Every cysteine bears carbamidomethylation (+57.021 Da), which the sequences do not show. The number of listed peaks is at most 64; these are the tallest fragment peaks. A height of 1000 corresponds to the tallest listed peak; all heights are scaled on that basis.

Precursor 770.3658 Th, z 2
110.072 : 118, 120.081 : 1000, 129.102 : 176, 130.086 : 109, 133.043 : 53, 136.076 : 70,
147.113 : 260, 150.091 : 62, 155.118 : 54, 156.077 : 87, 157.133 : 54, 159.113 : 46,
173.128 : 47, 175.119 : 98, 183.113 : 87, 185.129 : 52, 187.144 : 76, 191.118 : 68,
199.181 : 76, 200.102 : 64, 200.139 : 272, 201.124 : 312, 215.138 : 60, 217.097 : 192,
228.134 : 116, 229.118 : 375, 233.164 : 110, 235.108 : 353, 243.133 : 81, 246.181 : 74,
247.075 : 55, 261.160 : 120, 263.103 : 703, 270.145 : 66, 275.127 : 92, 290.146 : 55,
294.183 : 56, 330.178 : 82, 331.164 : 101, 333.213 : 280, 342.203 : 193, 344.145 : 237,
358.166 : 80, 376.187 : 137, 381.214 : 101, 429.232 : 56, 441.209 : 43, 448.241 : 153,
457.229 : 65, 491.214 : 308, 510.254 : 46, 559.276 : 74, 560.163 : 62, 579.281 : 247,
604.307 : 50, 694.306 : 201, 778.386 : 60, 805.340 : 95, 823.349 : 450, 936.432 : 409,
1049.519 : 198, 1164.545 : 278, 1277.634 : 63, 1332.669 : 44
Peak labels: 147.113 is y1, 246.181 is y2, 333.213 is y3, 448.241 is y4, 579.281 is y5, 694.306 is y6, 823.349 is y7, 936.432 is y8, 1049.519 is y9, 1164.545 is y10, 1277.634 is y11, 263.103 is b2, 376.187 is b3, 491.214 is b4, 129.102 is y1-H2O, 130.086 is y1-NH3, 805.340 is y7-H2O, 235.108 is a2, 201.124 is DI-CO internal, 215.138 is IE-CO internal, 229.118 is DI internal, 243.133 is IE internal, 247.075 is DM internal, 342.203 is IDL internal, 344.145 is DID internal, 457.229 is DIDL internal, 120.081 is imm. F
Candidates, best first:
1) FDIDLIEDMDSVK - very high, 99%
Modified residues: none
Theoretical neutral mass: 1538.7174 Da
Matched intensity: 70%
Bond coverage: 11 of 12
Observed mass: 1538.717 Da

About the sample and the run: Species in the dataset: Spodoptera frugiperda and Trichoplusia ni. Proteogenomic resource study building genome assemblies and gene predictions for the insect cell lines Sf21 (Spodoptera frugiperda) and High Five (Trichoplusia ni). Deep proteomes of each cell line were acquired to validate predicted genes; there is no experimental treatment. Sample details: strain: Sf21; material: cells; extract: tryptic peptides, high pH reversed-phase prefractionated; method: MaxQuant Andromeda peak list, HCD FTMS. The digestion used trypsin. Where isotope peaks gave a fragment's charge, it was converted to its singly charged m/z.